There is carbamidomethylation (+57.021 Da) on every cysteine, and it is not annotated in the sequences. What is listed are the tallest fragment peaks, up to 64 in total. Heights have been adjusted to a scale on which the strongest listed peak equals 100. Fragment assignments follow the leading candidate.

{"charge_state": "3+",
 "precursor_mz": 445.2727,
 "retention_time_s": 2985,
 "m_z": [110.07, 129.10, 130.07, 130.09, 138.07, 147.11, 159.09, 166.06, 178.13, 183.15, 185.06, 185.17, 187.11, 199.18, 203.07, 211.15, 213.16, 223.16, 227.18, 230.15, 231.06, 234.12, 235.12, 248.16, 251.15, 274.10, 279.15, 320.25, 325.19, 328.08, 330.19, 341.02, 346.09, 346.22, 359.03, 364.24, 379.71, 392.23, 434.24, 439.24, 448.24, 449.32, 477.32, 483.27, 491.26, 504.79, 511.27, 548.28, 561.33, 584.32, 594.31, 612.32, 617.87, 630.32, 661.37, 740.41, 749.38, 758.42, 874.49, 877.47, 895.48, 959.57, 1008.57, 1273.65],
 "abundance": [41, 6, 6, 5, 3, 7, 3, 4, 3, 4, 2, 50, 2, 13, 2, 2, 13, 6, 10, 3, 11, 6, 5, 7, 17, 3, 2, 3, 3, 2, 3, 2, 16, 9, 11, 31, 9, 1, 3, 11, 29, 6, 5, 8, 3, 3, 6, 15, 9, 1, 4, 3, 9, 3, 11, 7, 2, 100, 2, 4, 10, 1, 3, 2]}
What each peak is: 147.11 -> y1+ +K, 248.16 -> y2+ +T, 434.24 -> y3+ +W, 491.26 -> y4+ +G, 548.28 -> y5+ +G, 661.37 -> y6+ +L, 758.42 -> y7+ +P, 379.71 -> y7++, 895.48 -> y8+ +H, 448.24 -> y8++, 1008.57 -> y9+ +L, 504.79 -> y9++, 561.33 -> y10++ +L, 617.87 -> y11++ +L, 213.16 -> b2+ +VL, 129.10 -> y1-H2O+, 130.09 -> y1-NH3+, 230.15 -> y2-H2O+, 740.41 -> y7-H2O+, 877.47 -> y8-H2O+, 439.24 -> y8-H2O++, 185.17 -> a2+, 183.15 -> internal PL-CO, 199.18 -> internal LL-CO, 211.15 -> internal PL, 223.16 -> internal LH-CO, 227.18 -> internal LL, 235.12 -> internal HP, 251.15 -> internal LH, 325.19 -> internal PLGG, 364.24 -> internal LLH, 477.32 -> internal LLLH, 511.27 -> internal PLGGW, 612.32 -> internal PLGGWT, 110.07 -> immonium H, 159.09 -> immonium W
Likeliest peptide: VLLLHPLGGWTK
Certainty: firm, 99%
PTMs: none
Elemental formula: C65H104N16O14
Theoretical neutral mass: 1332.7918 Da
Error: +3.4 ppm
Bonds covered: 11 of 11
Measured neutral mass: 1332.796 Da
Residues whose order the peaks leave open: none

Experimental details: Source organism: Homo sapiens. The spectra were recorded with HCD fragmentation.